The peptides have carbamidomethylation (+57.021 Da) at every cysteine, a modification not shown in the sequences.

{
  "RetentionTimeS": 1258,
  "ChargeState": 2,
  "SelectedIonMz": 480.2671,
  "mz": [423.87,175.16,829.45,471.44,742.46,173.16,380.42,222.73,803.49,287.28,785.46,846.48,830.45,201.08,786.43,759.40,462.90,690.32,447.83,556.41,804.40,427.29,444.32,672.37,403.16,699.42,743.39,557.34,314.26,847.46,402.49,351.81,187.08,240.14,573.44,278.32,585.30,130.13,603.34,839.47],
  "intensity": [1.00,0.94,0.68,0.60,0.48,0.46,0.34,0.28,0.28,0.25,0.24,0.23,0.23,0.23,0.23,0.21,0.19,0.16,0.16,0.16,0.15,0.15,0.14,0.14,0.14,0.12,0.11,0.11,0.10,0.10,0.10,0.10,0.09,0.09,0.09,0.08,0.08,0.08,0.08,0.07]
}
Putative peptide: LSGEEIRR (99%)
Mods: none; Calculated mass: 958.5196 Da; Precursor mass error: +0.1 ppm; Cleavages seen: 6 of 7; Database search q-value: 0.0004; Source protein: Adenosine kinase (MSMEG_4270, A0R059); Position in protein: 177-184; Precursor neutral mass: 958.520 Da; Order not shown by the fragments: I6-R7
Labelled peaks:
mz,ion
173.16,a2
175.16,y1
201.08,b2
240.14,b3-18
287.28,y4(2+)
314.26,y2-17
351.81,y5(2+)
380.42,y6(2+)
423.87,y7(2+)
427.29,y3-17
444.32,y3
471.44,prec-18(2+)
573.44,y4
759.40,y6
785.46,b7
829.45,y7-17
830.45,y7-17 13C
846.48,y7
847.46,y7 13C

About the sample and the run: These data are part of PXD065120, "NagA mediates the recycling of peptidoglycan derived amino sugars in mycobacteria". Sampled organism(s): Mycolicibacterium smegmatis. Conditions of this sample: material: whole cells; medium: Middlebrook 7H9; time: mid-exponential phase (OD600 0.8); genotype: wild type. Cleavage enzyme: trypsin. What were the spectra measured on? Orbitrap Fusion. Low-resolution MS/MS; allow 0.5 m/z on fragment masses.